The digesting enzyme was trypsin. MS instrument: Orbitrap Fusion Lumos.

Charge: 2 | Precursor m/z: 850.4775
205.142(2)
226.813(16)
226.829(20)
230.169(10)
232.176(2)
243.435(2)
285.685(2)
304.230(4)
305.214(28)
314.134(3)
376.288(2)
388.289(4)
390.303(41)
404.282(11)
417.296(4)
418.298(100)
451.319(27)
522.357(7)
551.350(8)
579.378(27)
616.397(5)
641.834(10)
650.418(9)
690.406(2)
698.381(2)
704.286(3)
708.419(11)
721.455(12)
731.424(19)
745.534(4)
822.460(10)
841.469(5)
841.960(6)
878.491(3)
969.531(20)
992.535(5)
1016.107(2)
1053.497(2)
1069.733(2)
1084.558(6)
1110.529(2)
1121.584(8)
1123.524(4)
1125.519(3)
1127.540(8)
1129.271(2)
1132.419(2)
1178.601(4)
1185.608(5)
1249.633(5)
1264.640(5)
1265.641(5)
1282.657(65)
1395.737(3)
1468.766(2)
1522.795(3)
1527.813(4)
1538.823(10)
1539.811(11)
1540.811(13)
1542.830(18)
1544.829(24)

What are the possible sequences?
[TMTpro]-LPTDFNEGAK[TMTpro] [almost certain, 99%]

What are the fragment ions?
305.214 whole tag, 314.134 int(PTD), 390.303 a1, 418.298 b1, 451.319 y1, 522.357 y2, 579.378 y3, 616.397 b3, 641.834 y9^2, 690.406 y4-H2O, 704.286 int(PTDFNE), 708.419 y4, 731.424 b4, 822.460 y5, 841.469 precursor-H2O^2, 841.960 precursor-NH3^2, 878.491 b5, 969.531 y6, 992.535 b6, 1084.558 y7, 1121.584 b7, 1178.601 b8, 1185.608 y8, 1249.633 b9, 1264.640 y9-H2O, 1265.641 y9-NH3, 1282.657 y9

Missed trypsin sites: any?
Missed cleavages: none.

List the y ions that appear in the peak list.
y1, y2, y3, y4, y5, y6, y7, y8 and y9.